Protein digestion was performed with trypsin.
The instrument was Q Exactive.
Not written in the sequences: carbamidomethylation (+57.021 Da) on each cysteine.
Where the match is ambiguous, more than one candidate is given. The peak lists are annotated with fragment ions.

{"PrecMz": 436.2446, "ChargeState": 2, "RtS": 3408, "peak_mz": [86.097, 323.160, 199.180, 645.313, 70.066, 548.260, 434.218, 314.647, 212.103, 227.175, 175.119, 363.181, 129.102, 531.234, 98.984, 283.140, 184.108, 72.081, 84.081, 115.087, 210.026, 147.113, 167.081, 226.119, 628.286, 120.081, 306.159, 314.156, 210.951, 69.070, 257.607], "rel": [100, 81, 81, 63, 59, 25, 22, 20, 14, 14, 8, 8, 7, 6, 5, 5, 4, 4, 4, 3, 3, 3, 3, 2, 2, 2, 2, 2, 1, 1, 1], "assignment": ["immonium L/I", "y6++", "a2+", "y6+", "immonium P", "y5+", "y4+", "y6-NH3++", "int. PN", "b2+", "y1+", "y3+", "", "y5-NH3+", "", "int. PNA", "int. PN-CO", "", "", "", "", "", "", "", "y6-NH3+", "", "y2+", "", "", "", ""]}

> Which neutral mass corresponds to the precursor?
870.475 Da, found by subtracting 1.00728 from the m/z and multiplying the difference by 2.

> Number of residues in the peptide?
The peptide has 8 residues.

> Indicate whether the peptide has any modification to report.
No, none.

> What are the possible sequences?
#1 LIPNAGMR [99%]